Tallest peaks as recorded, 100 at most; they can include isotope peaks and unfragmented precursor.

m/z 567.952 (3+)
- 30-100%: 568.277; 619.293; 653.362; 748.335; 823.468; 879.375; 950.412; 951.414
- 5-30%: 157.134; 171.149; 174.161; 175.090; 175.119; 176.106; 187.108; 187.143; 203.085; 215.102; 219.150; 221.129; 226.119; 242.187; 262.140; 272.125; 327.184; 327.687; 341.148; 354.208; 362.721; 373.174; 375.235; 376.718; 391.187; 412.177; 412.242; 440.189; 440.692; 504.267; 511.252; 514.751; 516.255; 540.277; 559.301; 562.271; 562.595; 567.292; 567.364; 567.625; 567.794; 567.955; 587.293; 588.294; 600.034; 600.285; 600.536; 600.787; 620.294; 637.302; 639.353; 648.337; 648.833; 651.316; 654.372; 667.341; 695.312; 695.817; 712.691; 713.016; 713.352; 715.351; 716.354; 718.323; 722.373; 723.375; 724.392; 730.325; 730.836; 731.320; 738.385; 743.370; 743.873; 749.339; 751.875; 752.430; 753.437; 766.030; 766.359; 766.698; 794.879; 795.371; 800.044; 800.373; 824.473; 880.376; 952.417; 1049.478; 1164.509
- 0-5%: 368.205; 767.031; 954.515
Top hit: IKAPQDVAMEDLEDK
Match probability: 0.99
Modifications: none | Molecular formula: C72H120N18O27S | Monoisotopic mass: 1700.8291 Da | Backbone bonds with an ion: 11 of 14 | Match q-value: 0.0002 | Taxon: Mus musculus | Observed mass: 1700.834 Da
Interpreted peaks: 950.412 is y8, 879.375 is y7, 748.335 is y6, 653.362 is b6, 951.414 is y8 13C, 619.293 is y5, 823.468 is b8, 327.184 is b6(2+), 880.376 is y7 13C, 752.430 is b7, 187.108 is internal DV-CO, 749.339 is y6 13C, 440.189 is y7(2+), 376.718 is b7(2+), 262.140 is y2, 504.267 is y4, 730.325 is y6-H2O, 695.312 is y12(2+), 730.836 is y13(2+), 175.090 is internal AM-CO, 242.187 is b2, 794.879 is y14(2+), 824.473 is b8 13C, 511.252 is internal PQDVA, 695.817 is y12(2+) 13C, 341.148 is internal PQD, 327.687 is b6(2+) 13C, 203.085 is internal AM, 215.102 is internal DV, 226.119 is internal PQ, 1164.509 is y10, 753.437 is b7 13C, 440.692 is y7(2+) 13C, 562.271 is precursor-NH3(3+), 620.294 is y5 13C, 373.174 is y3-H2O, 952.417 is y8 13C2, 1049.478 is y9, 954.515 is b9, 368.205 is b7-NH3(2+)

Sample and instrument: Derived from Mus musculus. The sample: strain: C57BL/6N; extract: nuclear lysate immunoprecipitation. Enzyme: trypsin. The mass spectrometer used was Orbitrap Exploris 480, with HCD as the fragmentation method.